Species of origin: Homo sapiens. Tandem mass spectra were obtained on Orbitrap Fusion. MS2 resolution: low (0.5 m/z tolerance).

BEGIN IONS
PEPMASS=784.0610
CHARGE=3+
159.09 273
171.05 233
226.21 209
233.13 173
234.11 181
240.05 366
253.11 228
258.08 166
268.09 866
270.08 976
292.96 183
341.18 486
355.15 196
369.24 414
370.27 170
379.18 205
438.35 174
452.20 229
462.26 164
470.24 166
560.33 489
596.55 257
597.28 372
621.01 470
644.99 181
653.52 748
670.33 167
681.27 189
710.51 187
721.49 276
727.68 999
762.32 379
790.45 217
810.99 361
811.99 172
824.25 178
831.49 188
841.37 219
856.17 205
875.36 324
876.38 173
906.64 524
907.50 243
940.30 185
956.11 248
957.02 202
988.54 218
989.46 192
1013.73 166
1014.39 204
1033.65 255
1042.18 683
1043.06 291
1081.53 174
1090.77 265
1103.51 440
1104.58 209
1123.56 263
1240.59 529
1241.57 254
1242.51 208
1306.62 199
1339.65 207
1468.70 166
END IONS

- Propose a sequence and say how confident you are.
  {"GLPGDVTNQEVHDLLSDYELK[+8.0142]": "99%"}

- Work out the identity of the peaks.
  727.68  y19 3+
270.08  b6 2+
268.09  b3 or y2
1042.18  y18 2+ or b19 2+
1240.59  y10
906.64  y15 2+
560.33  y4
621.01  y10 2+
1103.51  y9
762.32  y6
240.05  a3
875.36  y7
1090.77  y19 2+
1241.57  y10 M+1
956.11  y16 2+
171.05  b2
988.54  y8
1104.58  y9 M+1
1339.65  y11
379.18  y3-H2O
856.17  y14 2+
1081.53  y19-H2O 2+
438.35  y7 2+
876.38  y7 M+1
670.33  y11 2+
1468.70  y12
1013.73  y17 2+

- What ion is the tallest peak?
  Identity of m/z 727.68: y19 3+ - the last 19 residues (PGDVTNQEVHDLLSDYELK), charge 3+.

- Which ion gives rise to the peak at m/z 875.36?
  The ion y7 accounts for m/z 875.36: the last 7 residues (LSDYELK), charge 1+.

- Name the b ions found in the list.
  b2 and b6.